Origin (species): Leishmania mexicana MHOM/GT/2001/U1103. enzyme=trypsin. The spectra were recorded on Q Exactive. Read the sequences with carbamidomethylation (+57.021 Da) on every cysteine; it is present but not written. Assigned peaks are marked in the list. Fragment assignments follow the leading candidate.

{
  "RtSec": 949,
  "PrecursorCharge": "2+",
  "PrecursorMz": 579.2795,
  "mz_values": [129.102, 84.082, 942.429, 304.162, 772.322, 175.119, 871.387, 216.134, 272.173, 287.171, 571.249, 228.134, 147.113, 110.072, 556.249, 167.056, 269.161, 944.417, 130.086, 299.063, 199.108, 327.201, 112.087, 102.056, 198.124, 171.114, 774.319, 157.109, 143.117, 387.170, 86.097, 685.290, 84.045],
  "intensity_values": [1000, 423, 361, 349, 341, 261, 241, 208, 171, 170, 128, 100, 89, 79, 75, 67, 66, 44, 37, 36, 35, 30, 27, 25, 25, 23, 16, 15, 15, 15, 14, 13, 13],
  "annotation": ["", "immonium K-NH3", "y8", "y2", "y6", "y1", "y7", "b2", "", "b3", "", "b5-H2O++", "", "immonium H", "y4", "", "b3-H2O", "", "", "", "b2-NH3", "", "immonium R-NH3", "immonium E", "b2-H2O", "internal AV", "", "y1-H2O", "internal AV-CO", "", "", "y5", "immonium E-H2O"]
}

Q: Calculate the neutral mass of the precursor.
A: Mass (neutral) 1156.544 Da, computed as (m/z − 1.00728) × 2.

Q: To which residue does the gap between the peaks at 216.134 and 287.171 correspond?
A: The two peaks differ by 71.037; this matches alanine (A), residue mass 71.037.

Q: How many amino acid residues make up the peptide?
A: 10 residues in total.

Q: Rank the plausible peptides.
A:
- SKAVSEHDER (confidence 0.99)

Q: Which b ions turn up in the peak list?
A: b2 and b3.

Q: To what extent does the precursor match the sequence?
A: By calculation the m/z is 579.2809, which means an error of -2.4 ppm.

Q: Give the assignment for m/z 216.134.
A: The ion b2 gives the peak at m/z 216.134; it corresponds to the first 2 residues (SK), charge 1+.

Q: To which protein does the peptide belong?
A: Plasma membrane ATPase (LMXM_18_1520, E9ART6), residues 38 to 47.